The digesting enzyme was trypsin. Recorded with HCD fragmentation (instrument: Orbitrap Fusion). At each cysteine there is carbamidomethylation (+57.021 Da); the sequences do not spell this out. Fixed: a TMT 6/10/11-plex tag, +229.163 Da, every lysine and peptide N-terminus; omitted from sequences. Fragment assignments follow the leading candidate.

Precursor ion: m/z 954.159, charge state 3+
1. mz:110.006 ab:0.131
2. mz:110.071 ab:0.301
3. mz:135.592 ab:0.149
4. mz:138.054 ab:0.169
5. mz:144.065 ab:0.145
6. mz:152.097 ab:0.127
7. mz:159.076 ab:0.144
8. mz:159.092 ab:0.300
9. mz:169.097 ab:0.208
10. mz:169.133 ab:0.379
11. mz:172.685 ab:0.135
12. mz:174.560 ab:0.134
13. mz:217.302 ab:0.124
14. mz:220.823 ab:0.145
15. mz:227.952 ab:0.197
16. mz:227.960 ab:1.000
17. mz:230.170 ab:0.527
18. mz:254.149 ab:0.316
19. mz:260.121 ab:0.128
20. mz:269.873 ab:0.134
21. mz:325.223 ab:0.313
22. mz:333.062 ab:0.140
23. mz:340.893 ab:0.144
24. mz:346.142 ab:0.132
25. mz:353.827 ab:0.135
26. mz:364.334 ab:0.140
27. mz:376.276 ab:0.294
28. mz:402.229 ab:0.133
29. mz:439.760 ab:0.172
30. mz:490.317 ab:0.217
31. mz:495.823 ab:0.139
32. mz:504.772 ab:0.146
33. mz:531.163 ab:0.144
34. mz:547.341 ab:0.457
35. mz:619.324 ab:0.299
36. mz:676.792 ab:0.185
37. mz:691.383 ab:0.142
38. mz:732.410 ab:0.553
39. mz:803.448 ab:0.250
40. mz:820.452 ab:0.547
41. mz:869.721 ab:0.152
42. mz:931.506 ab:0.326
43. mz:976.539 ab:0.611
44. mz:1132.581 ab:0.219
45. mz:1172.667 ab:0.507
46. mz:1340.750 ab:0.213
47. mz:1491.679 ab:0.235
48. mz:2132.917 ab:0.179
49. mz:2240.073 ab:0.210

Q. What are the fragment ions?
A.
* 376.276 = y1
* 490.317 = y2
* 547.341 = y3
* 820.452 = y5
* 976.539 = y7
* 1172.667 = y9
* 1340.750 = y11
* 619.324 = b4
* 732.410 = b5
* 803.448 = b6
* 931.506 = b7
* 1132.581 = b9
* 254.149 = int PVG
* 159.092 = imm. W
* 230.170 = intact tag

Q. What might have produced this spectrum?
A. SNSTLAQNSWSDPAPVGVSWGNK - very strong

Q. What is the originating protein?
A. Protein Gawky (gw, Q8SY33), residues 465 to 487.